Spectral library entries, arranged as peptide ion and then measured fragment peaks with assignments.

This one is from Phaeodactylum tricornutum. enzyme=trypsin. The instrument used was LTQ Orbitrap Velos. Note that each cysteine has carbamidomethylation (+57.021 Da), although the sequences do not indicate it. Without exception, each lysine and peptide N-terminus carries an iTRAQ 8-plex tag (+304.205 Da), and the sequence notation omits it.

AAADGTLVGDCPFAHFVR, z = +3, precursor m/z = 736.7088
- picco 110.0710: 11 imm. H
- picco 133.0430: 17 imm. C(cam)
- picco 136.0750: 16
- picco 143.1010: 7
- picco 145.1090: 6
- picco 147.1100: 8
- picco 159.1040: 6
- picco 161.1100: 5
- picco 175.1190: 21 y1+
- picco 201.1840: 13
- picco 219.1940: 17
- picco 221.1940: 10
- picco 223.2020: 6
- picco 274.1880: 6 y2+
- picco 279.6610: 6 y4++
- picco 305.2100: 17 whole tag
- picco 345.6920: 6
- picco 373.2080: 11
- picco 376.2480: 23 b1+
- picco 382.2170: 5
- picco 387.2080: 24
- picco 396.2120: 13
- picco 418.2960: 7
- picco 421.2560: 17 y3+
- picco 429.7500: 6
- picco 437.2410: 22 y7++
- picco 443.7500: 11
- picco 447.2840: 15 b2+
- picco 451.3170: 21
- picco 508.7430: 7 y8-NH3++
- picco 517.2550: 15 y8++
- picco 518.3210: 17 b3+
- picco 558.3160: 22 y4+
- picco 573.8270: 17
- picco 603.2800: 12 y10++
- picco 629.3520: 24 y5+
- picco 633.3480: 25 b4+
- picco 652.8160: 10 y11++
- picco 671.4020: 14
- picco 690.3690: 24 b5+
- picco 718.4320: 6
- picco 747.3900: 9
- picco 763.4210: 10 a6+
- picco 773.4050: 44 b6-H2O+
- picco 776.4210: 19 y6+
- picco 790.4160: 5
- picco 791.4170: 82 b6+
- picco 873.4740: 88 y7+
- picco 876.5160: 6
- picco 886.4900: 13 b7-H2O+
- picco 903.5110: 5
- picco 904.5000: 67 b7+
- picco 919.5150: 6
- picco 962.5200: 8
- picco 1003.5710: 14 b8+
- picco 1033.5020: 39 y8+
- picco 1146.6429: 10
- picco 1148.5300: 18 y9+
- picco 1175.6130: 15 b10+
- picco 1188.5120: 6 y10-NH3+
- picco 1205.5520: 100 y10+
- picco 1245.7159: 5
- picco 1304.6210: 36 y11+
- picco 1417.6920: 5 y12+
Chance of being right: 0.99

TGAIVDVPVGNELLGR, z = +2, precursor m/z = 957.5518
- picco 112.0870: 7 imm. R-NH3
- picco 139.8710: 5
- picco 140.5140: 5
- picco 143.1000: 7
- picco 145.1000: 5
- picco 147.1080: 7
- picco 160.1060: 4
- picco 160.1110: 4
- picco 160.2630: 5
- picco 169.1330: 15 int VP-CO
- picco 170.0370: 5
- picco 175.1180: 28 y1+
- picco 185.8750: 6
- picco 197.1290: 8 int VP
- picco 201.1830: 21
- picco 203.1820: 14
- picco 205.1890: 5
- picco 215.1140: 10 y2-NH3+
- picco 216.5640: 5
- picco 219.1930: 14
- picco 223.3590: 5
- picco 232.1410: 14 y2+
- picco 296.6670: 6
- picco 301.1110: 11 int GNE
- picco 316.1290: 7
- picco 328.1990: 8 y3-NH3+
- picco 345.2210: 9 y3+
- picco 362.1340: 5
- picco 362.2280: 8
- picco 368.1890: 14 int PVGN
- picco 388.2440: 21
- picco 397.1750: 11
- picco 406.2560: 6 b1+
- picco 445.2720: 7 b2-H2O+
- picco 458.3070: 25 y4+
- picco 463.2790: 24 b2+
- picco 469.2310: 9
- picco 480.2090: 7
- picco 497.2330: 31 int PVGNE
- picco 506.3200: 25 a3+
- picco 516.3050: 6 b3-H2O+
- picco 534.3140: 52 b3+
- picco 582.3170: 8
- picco 610.3190: 10 int PVGNEL
- picco 647.4070: 14 b4+
- picco 706.3710: 5
- picco 758.3950: 7
- picco 861.4950: 35 b6+
- picco 895.0890: 6
- picco 901.9400: 6
- picco 954.5310: 47 y9+
- picco 960.5460: 10
- picco 1020.1310: 6
- picco 1036.5830: 10 y10-NH3+
- picco 1053.6010: 100 y10+
- picco 1131.3680: 6
- picco 1168.6310: 11 y11+
- picco 1169.6260: 11 y11+ 13C
- picco 1267.7090: 11 y12+
- picco 1281.4351: 5
- picco 1380.7780: 11 y13+
- picco 1508.8459: 16 y15+
- picco 1550.2061: 5
- picco 1609.8920: 27
Chance of being right: 0.99